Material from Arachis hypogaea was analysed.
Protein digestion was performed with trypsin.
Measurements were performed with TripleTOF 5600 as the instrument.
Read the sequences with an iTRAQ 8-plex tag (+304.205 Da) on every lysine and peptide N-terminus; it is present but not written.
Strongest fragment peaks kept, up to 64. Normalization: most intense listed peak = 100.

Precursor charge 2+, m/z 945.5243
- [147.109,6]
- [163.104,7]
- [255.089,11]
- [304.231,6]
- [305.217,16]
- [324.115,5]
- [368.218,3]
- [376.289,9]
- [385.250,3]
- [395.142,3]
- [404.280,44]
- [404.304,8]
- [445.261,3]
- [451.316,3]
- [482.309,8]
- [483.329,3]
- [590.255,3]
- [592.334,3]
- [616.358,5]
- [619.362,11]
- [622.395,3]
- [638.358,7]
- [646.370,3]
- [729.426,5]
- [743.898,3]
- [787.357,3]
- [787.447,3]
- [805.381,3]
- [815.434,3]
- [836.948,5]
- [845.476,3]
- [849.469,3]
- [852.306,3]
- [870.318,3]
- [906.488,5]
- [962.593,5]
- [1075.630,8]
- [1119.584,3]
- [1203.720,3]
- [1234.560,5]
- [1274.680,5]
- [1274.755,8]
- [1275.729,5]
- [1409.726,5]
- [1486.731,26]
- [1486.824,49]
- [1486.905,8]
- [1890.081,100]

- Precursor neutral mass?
  Result 1889.034 Da; calc: (m/z − 1.00728) × 2.

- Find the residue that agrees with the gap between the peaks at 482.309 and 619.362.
  The step is 137.053; histidine (H) has residue mass 137.059 and matches it.

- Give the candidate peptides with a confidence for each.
  VPDAQIITEHPPIR
Match confidence: near certain
Could also be: none

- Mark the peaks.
  m/z 1486.82: y13
m/z 404.28: b1
m/z 619.36: y5
m/z 376.29: a1
m/z 1075.63: y9
m/z 482.31: y4
m/z 616.36: b3
m/z 483.33: b2-H2O
m/z 385.25: y3
m/z 743.90: y13++
m/z 849.47: y7

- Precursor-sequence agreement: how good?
  Expected m/z 945.5412; deviation -17.8 ppm.

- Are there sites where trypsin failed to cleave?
  Count: 0.

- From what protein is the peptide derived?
  Pyrophosphate--fructose 6-phosphate 1-phosphotransferase subunit alpha (PFP-ALPHA, A0A445B0R4), residues 110 to 123.

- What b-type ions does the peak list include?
  b1 and b3.